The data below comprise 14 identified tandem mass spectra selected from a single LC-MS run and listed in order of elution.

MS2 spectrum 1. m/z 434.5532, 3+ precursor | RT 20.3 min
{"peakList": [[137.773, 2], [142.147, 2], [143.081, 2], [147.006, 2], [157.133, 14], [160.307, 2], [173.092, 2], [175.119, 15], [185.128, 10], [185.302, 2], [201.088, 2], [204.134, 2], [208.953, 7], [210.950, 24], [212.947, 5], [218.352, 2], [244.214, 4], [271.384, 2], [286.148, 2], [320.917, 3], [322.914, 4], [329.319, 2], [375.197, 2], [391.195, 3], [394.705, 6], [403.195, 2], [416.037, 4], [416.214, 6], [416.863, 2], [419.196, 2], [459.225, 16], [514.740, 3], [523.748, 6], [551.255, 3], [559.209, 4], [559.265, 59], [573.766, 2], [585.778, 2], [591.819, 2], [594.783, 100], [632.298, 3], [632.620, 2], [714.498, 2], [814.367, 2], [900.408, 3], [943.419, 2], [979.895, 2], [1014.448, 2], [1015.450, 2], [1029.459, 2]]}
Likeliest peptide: IAAEEREQAER
Certainty: 99%
Ions assigned: 175.119 [y1], 375.197 [y3], 632.298 [y5], 394.705 [y6++], 459.225 [y7++], 523.748 [y8++], 559.265 [y9++], 594.783 [y10++], 185.128 [b2], 286.148 [y2-H2O], 900.408 [y7-NH3], 1029.459 [y8-NH3], 514.740 [y8-H2O++], 585.778 [y10-H2O++], 391.195 [b7-H2O++], 157.133 [a2], 143.081 [internal AA], 173.092 [internal AE-CO], 201.088 [internal AE]

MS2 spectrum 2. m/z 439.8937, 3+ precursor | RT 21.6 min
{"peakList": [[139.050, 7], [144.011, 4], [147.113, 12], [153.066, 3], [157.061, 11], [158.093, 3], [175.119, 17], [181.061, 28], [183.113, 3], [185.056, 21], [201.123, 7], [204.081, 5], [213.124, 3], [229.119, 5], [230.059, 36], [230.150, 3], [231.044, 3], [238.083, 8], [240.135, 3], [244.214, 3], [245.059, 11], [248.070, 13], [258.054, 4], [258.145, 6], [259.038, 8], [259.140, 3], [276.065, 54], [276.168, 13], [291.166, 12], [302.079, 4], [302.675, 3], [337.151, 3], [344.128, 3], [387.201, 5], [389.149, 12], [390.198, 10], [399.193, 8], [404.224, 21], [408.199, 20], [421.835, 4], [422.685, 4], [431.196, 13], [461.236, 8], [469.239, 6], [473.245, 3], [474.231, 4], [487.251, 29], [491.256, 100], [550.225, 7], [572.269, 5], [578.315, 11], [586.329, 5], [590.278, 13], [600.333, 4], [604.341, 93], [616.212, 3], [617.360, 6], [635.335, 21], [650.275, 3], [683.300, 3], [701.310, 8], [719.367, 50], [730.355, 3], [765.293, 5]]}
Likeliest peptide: KATADLQEANEK
Certainty: 90%
Ions assigned: 147.113 [y1], 390.198 [y3], 461.236 [y4], 590.278 [y5], 487.251 [b5], 600.333 [b6], 258.145 [y2-H2O], 572.269 [y5-H2O], 701.310 [y6-NH3], 183.113 [b2-NH3], 469.239 [b5-H2O]
Probably mixed in: C(cam)DLSQTR (2+), giving 175.119 [y1], 276.065 [b2], 276.168 [y2], 389.149 [b3], 404.224 [y3], 491.256 [y4], 604.341 [y5], 719.367 [y6]

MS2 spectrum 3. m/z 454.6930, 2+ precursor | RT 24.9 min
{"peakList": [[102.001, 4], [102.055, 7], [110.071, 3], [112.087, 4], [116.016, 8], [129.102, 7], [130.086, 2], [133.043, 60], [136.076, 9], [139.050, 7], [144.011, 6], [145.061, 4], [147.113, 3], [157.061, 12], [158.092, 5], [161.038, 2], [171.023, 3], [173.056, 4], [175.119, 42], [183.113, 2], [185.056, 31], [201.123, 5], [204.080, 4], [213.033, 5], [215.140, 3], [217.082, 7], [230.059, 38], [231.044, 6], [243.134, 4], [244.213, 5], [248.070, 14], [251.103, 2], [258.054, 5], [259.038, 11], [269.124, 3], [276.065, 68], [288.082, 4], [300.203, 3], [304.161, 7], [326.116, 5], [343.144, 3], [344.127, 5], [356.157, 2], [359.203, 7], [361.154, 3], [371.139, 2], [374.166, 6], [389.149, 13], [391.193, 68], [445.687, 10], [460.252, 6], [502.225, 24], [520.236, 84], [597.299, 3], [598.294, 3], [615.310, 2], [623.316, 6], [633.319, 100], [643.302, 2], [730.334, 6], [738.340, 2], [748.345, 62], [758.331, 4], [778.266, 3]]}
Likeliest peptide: C(cam)DLESER
Certainty: 99%
Ions assigned: 175.119 [y1], 304.161 [y2], 391.193 [y3], 520.236 [y4], 633.319 [y5], 748.345 [y6], 276.065 [b2], 389.149 [b3], 158.092 [y1-NH3], 374.166 [y3-NH3], 502.225 [y4-H2O], 615.310 [y5-H2O], 730.334 [y6-H2O], 258.054 [b2-H2O], 371.139 [b3-H2O], 133.043 [a1], 248.070 [a2], 361.154 [a3], 445.687 [p-H2O++], 215.140 [internal LE-CO], 217.082 [internal ES], 243.134 [internal LE], 102.055 [Imm-E], 112.087 [Imm-R-NH3]

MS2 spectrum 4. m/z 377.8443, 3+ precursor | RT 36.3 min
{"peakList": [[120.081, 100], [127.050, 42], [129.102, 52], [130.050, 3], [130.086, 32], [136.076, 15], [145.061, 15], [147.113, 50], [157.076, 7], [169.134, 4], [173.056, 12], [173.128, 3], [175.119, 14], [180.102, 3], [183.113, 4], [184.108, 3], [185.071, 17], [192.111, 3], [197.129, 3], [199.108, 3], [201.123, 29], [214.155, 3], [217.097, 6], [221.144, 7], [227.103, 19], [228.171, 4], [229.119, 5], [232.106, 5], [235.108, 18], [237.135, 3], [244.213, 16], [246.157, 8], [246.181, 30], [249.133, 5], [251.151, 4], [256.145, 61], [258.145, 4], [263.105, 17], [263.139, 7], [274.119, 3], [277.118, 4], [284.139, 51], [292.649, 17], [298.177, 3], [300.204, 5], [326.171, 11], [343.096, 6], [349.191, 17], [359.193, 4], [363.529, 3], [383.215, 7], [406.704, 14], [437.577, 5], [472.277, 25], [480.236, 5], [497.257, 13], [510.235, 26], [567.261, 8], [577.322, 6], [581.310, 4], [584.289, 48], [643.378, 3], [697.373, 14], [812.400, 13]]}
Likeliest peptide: GDFDLSNHAR
Certainty: 99%
Ions assigned: 175.119 [y1], 246.157 [y2], 383.215 [y3], 192.111 [y3++], 497.257 [y4], 249.133 [y4++], 584.289 [y5], 292.649 [y5++], 697.373 [y6], 349.191 [y6++], 812.400 [y7], 406.704 [y7++], 480.236 [y8++], 173.056 [b2], 567.261 [y5-NH3], 145.061 [a2], 120.081 [Imm-F]

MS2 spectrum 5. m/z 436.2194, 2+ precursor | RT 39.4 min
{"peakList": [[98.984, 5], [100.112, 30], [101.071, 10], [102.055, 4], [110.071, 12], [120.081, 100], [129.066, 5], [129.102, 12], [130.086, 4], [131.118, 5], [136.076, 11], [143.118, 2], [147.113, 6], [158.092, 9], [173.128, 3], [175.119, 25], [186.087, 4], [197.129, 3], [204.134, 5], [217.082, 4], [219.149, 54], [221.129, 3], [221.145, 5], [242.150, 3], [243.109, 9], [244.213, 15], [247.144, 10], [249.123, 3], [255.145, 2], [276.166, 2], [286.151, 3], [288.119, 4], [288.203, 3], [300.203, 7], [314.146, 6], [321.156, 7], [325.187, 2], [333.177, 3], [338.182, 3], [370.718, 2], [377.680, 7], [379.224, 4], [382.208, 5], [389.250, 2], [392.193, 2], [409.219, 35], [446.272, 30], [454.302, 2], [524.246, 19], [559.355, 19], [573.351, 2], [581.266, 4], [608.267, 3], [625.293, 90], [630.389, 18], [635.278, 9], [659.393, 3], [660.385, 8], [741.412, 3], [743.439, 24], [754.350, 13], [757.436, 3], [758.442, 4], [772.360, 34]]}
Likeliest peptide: VFTDAYR
Certainty: 99%
Ions assigned: 175.119 [y1], 338.182 [y2], 409.219 [y3], 524.246 [y4], 625.293 [y5], 772.360 [y6], 247.144 [b2], 158.092 [y1-NH3], 321.156 [y2-NH3], 392.193 [y3-NH3], 608.267 [y5-NH3], 754.350 [y6-H2O], 377.680 [y6-H2O++], 219.149 [a2], 217.082 [internal TD], 221.129 [internal FT-CO], 249.123 [internal FT], 288.119 [internal TDA], 120.081 [Imm-F], 136.076 [Imm-Y]

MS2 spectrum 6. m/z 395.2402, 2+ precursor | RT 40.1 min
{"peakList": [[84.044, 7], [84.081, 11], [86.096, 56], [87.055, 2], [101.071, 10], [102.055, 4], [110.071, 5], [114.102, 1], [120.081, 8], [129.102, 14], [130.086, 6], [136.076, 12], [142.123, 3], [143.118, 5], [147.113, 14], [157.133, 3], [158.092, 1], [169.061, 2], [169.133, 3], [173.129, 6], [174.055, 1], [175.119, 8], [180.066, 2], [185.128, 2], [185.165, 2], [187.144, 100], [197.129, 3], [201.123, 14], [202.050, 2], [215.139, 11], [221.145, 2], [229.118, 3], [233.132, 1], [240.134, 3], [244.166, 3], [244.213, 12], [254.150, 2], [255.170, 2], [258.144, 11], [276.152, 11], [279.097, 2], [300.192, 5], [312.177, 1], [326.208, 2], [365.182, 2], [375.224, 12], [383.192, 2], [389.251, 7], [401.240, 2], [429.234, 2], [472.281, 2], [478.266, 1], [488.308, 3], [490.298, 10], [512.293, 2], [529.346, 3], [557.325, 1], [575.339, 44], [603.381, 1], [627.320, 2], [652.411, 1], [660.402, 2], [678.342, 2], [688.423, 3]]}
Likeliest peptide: TISLVEK
Certainty: 99%
Ions assigned: 147.113 [y1], 276.152 [y2], 375.224 [y3], 488.308 [y4], 575.339 [y5], 688.423 [y6], 215.139 [b2], 129.102 [y1-H2O], 130.086 [y1-NH3], 258.144 [y2-H2O], 557.325 [y5-H2O], 197.129 [b2-H2O], 187.144 [a2], 173.129 [internal IS-CO], 201.123 [internal IS], 229.118 [internal VE], 300.192 [internal SLV], 429.234 [internal SLVE], 84.044 [Imm-E-H2O], 84.081 [Imm-K-NH3], 86.096 [Imm-L/I], 102.055 [Imm-E]

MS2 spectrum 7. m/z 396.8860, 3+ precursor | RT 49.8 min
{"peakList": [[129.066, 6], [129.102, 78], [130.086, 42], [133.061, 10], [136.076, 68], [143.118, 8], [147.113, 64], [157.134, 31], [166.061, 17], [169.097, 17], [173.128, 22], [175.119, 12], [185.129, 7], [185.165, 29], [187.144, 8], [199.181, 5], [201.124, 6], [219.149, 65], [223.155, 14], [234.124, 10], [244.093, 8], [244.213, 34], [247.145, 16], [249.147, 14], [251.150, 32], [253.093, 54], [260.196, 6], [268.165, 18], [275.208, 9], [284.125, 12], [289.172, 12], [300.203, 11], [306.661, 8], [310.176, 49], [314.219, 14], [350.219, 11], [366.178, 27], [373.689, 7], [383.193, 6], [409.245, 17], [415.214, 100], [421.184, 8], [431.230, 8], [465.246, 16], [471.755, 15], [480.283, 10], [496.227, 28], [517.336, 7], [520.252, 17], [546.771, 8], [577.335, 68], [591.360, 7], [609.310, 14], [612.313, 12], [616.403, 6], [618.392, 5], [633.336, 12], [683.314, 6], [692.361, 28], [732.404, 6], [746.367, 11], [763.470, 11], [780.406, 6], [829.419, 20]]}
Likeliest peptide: FVIHDPAVYK
Certainty: 99%
Ions assigned: 147.113 [y1], 310.176 [y2], 409.245 [y3], 480.283 [y4], 577.335 [y5], 289.172 [y5++], 692.361 [y6], 829.419 [y7], 415.214 [y7++], 471.755 [y8++], 247.145 [b2], 249.147 [b4++], 612.313 [b5], 306.661 [b5++], 780.406 [b7], 129.102 [y1-H2O], 130.086 [y1-NH3], 431.230 [b8-H2O++], 219.149 [a2], 169.097 [internal PA], 223.155 [internal IH-CO], 251.150 [internal IH], 253.093 [internal HD], 268.165 [internal PAV], 284.125 [internal DPA], 350.219 [internal VIH], 366.178 [internal IHD], 383.193 [internal DPAV], 421.184 [internal HDPA], 465.246 [internal VIHD], 136.076 [Imm-Y]

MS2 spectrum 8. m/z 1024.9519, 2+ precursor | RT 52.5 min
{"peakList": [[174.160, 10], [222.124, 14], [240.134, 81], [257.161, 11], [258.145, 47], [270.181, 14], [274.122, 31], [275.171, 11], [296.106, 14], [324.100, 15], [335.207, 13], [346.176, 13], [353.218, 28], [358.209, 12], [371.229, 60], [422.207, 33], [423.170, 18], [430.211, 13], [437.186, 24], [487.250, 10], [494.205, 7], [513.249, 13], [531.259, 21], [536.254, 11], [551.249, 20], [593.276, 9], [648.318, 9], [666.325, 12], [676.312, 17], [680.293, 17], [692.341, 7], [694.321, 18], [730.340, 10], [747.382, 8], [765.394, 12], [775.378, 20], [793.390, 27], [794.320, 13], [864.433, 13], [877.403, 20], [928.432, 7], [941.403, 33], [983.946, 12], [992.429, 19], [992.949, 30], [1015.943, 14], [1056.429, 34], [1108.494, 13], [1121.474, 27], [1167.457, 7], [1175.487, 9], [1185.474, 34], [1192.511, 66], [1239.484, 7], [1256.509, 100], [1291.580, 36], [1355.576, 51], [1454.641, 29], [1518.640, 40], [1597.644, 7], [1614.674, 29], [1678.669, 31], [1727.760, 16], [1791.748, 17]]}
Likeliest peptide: EKLC(cam)YVAEDFNEEM(ox)QK
Certainty: 99%
Ions assigned: 275.171 [y2], 422.207 [y3], 551.249 [y4], 680.293 [y5], 941.403 [y7], 1056.429 [y8], 1185.474 [y9], 1256.509 [y10], 1355.576 [y11], 1518.640 [y12], 1678.669 [y13], 1791.748 [y14], 258.145 [b2], 371.229 [b3], 531.259 [b4], 694.321 [b5], 793.390 [b6], 864.433 [b7], 1108.494 [b9], 257.161 [y2-H2O], 358.209 [y3-CH4SO], 487.250 [y4-CH4SO], 730.340 [y6-CH4SO], 877.403 [y7-CH4SO], 992.429 [y8-CH4SO], 1121.474 [y9-CH4SO], 1167.457 [y9-H2O], 1192.511 [y10-CH4SO], 1239.484 [y10-NH3], 1291.580 [y11-CH4SO], 1454.641 [y12-CH4SO], 1614.674 [y13-CH4SO], 1727.760 [y14-CH4SO], 240.134 [b2-H2O], 353.218 [b3-H2O], 513.249 [b4-H2O], 676.312 [b5-H2O], 775.378 [b6-H2O], 666.325 [a5], 765.394 [a6], 992.949 [p-CH4SO++], 1015.943 [p-H2O++], 274.122 [internal LC(cam)], 296.106 [internal C(cam)Y-CO], 324.100 [internal C(cam)Y], 423.170 [internal C(cam)YV], 437.186 [internal LC(cam)Y], 494.205 [internal C(cam)YVA], 536.254 [internal LC(cam)YV]

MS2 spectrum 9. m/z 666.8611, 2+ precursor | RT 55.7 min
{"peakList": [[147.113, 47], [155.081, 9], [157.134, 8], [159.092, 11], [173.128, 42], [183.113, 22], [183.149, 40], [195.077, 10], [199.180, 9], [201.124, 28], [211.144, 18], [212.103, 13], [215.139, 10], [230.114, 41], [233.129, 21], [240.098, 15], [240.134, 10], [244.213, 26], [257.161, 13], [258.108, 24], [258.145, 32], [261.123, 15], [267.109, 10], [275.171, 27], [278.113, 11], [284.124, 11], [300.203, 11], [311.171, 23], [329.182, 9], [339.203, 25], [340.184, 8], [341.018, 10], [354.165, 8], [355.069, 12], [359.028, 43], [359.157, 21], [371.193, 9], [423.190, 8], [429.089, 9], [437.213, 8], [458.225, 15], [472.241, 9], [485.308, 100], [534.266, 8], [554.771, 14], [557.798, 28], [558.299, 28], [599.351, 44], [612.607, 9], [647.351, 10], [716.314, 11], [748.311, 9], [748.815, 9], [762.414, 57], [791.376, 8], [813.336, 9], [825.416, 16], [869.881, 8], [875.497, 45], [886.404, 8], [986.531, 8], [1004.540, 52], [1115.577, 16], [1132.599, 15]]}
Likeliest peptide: VTQELYNPLQK
Certainty: 99%
Ions assigned: 147.113 [y1], 275.171 [y2], 485.308 [y4], 599.351 [y5], 762.414 [y6], 875.497 [y7], 1004.540 [y8], 1132.599 [y9], 201.124 [b2], 329.182 [b3], 458.225 [b4], 257.161 [y2-H2O], 258.145 [y2-NH3], 986.531 [y8-H2O], 1115.577 [y9-NH3], 557.798 [y9-H2O++], 183.113 [b2-H2O], 311.171 [b3-H2O], 173.128 [a2], 183.149 [internal PL-CO], 211.144 [internal PL], 212.103 [internal NP], 230.114 [internal TQ], 240.098 [internal QE-H2O], 258.108 [internal QE], 278.113 [internal YN], 339.203 [internal PLQ], 359.157 [internal TQE], 371.193 [internal QEL], 472.241 [internal TQEL], 558.299 [y9-H2O++ isotope]

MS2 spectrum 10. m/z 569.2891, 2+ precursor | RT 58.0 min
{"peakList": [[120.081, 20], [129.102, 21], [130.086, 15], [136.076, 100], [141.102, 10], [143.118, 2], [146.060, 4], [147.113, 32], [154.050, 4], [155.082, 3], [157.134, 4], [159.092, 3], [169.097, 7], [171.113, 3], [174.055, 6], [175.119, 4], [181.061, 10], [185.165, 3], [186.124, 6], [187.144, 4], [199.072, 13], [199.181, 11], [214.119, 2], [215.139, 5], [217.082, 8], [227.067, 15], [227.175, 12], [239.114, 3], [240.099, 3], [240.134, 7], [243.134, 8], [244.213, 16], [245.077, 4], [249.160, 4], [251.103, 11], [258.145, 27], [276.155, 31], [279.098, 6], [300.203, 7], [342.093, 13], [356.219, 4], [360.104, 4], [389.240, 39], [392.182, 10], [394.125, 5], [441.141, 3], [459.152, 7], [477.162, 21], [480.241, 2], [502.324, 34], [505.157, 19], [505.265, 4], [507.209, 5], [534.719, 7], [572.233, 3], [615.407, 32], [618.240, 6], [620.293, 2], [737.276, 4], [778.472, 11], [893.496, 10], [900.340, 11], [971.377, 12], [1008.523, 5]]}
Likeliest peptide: EDDYLIIEK
Certainty: 99%
Ions assigned: 147.113 [y1], 276.155 [y2], 389.240 [y3], 502.324 [y4], 615.407 [y5], 778.472 [y6], 893.496 [y7], 1008.523 [y8], 245.077 [b2], 360.104 [b3], 129.102 [y1-H2O], 130.086 [y1-NH3], 258.145 [y2-H2O], 227.067 [b2-H2O], 342.093 [b3-H2O], 505.157 [b4-H2O], 618.240 [b5-H2O], 217.082 [a2], 199.181 [internal LI-CO], 215.139 [internal IE-CO], 227.175 [internal LI], 243.134 [internal IE], 251.103 [internal DY-CO], 279.098 [internal DY], 356.219 [internal IIE], 392.182 [internal DYL], 394.125 [internal DDY], 505.265 [internal DYLI], 507.209 [internal DDYL], 136.076 [Imm-Y]

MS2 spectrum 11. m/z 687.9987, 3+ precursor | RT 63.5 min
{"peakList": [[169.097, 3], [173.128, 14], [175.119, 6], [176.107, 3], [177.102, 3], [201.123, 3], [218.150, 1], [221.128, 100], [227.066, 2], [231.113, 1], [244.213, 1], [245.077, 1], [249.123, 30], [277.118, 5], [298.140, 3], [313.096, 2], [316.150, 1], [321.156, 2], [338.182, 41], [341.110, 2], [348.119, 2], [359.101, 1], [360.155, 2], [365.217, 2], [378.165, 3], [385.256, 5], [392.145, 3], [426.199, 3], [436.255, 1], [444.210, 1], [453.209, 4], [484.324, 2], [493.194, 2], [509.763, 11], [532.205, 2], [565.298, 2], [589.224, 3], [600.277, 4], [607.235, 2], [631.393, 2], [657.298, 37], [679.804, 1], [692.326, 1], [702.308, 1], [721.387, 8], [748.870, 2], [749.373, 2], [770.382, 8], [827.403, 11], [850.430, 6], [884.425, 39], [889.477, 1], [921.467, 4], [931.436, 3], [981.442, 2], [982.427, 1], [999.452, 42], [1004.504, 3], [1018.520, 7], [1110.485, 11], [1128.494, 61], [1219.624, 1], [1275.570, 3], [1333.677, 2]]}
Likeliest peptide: SLDSYYNSKDEEFVPLR
Certainty: 90%
Ions assigned: 175.119 [y1], 385.256 [y3], 484.324 [y4], 631.393 [y5], 889.477 [y7], 1004.504 [y8], 1219.624 [y10], 1333.677 [y11], 748.870 [y12++], 931.436 [y15++], 201.123 [b2], 316.150 [b3], 298.140 [b3-H2O], 173.128 [a2], 749.373 [y12++ isotope]
Probably mixed in: TFEDGGIGFDYR (2+), giving 249.123 [b2], 338.182 [y2], 378.165 [b3], 453.209 [y3], 493.194 [b4], 600.277 [y4], 607.235 [b6], 657.298 [y5], 770.382 [y6], 827.403 [y7], 884.425 [y8], 999.452 [y9], 1128.494 [y10], 1275.570 [y11]

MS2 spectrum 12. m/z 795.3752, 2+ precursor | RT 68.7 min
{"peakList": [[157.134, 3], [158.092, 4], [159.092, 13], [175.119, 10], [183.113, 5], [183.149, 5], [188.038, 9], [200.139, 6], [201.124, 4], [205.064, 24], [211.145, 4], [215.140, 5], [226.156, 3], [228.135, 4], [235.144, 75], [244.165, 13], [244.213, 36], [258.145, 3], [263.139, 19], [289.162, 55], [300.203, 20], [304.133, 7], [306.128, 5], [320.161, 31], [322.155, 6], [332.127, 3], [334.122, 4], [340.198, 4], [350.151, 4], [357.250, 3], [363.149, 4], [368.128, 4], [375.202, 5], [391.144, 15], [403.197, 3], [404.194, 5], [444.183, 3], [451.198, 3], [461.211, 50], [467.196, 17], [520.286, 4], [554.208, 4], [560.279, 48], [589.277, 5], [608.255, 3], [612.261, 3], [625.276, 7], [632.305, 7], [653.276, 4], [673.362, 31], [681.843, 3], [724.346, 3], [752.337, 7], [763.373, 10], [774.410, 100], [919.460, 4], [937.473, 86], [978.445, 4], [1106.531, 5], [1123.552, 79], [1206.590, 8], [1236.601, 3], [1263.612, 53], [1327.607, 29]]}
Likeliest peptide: YVGM(ox)WYTIVGDGGR
Certainty: 99%
Ions assigned: 175.119 [y1], 289.162 [y3], 461.211 [y5], 560.279 [y6], 673.362 [y7], 774.410 [y8], 937.473 [y9], 1123.552 [y10], 1327.607 [y12], 263.139 [b2], 320.161 [b3], 467.196 [b4], 653.276 [b5], 158.092 [y1-NH3], 444.183 [y5-NH3], 919.460 [y9-H2O], 1106.531 [y10-NH3], 1206.590 [y11-CH4SO], 1263.612 [y12-CH4SO], 403.197 [b4-CH4SO], 589.277 [b5-CH4SO], 752.337 [b6-CH4SO], 235.144 [a2], 763.373 [p-CH4SO++], 205.064 [internal GM(ox)], 215.140 [internal TI], 304.133 [internal VGM(ox)], 306.128 [internal M(ox)W-CO], 322.155 [internal WY-CO], 334.122 [internal M(ox)W], 350.151 [internal WY], 391.144 [internal GM(ox)W], 451.198 [internal WYT], 554.208 [internal GM(ox)WY], 159.092 [Imm-W]

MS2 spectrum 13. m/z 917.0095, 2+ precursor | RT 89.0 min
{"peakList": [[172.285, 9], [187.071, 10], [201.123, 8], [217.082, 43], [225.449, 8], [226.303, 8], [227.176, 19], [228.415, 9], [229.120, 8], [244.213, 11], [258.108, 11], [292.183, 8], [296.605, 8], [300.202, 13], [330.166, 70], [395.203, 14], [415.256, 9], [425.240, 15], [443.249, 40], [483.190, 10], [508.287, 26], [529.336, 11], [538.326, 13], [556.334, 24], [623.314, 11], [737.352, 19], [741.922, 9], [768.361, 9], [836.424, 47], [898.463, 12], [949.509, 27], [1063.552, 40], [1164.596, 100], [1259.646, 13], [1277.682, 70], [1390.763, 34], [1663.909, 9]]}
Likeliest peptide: SEILLLTNIVNDIGYR
Certainty: 99%
Ions assigned: 395.203 [y3], 508.287 [y4], 623.314 [y5], 737.352 [y6], 836.424 [y7], 949.509 [y8], 1063.552 [y9], 1164.596 [y10], 1277.682 [y11], 1390.763 [y12], 217.082 [b2], 330.166 [b3], 443.249 [b4], 556.334 [b5], 425.240 [b4-H2O], 538.326 [b5-H2O], 415.256 [a4], 201.123 [internal DI-CO], 227.176 [internal IL], 229.120 [internal DI]

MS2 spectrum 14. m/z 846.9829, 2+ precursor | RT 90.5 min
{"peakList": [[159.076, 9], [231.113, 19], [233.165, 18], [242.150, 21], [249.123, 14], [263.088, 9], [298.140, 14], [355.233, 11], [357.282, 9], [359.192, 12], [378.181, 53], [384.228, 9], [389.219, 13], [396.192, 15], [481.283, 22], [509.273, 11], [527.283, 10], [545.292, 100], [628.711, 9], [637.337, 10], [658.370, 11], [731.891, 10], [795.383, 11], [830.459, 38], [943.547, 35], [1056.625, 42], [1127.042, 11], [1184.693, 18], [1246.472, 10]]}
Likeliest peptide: FTFIQLIATLPAETK
Certainty: 99%
Ions assigned: 545.292 [y5], 658.370 [y6], 830.459 [y8], 943.547 [y9], 1056.625 [y10], 1184.693 [y11], 249.123 [b2], 396.192 [b3], 509.273 [b4], 637.337 [b5], 359.192 [y3-H2O], 527.283 [y5-H2O], 231.113 [b2-H2O], 378.181 [b3-H2O], 481.283 [a4], 242.150 [internal IQ], 298.140 [internal PAE], 355.233 [internal IQL], 389.219 [internal FIQ]

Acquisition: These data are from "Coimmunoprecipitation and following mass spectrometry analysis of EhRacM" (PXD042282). Organism: Entamoeba histolytica HM-1:IMSS. The sample: strain: HM-1:IMSS; material: trophozoites; genotype: HA-EhRacM overexpression; treatment: DSP crosslinking; medium: BIS medium; extract: anti-HA co-immunoprecipitation eluate. The peptides come from proteins digested with trypsin. MS/MS acquired on Orbitrap Fusion Lumos.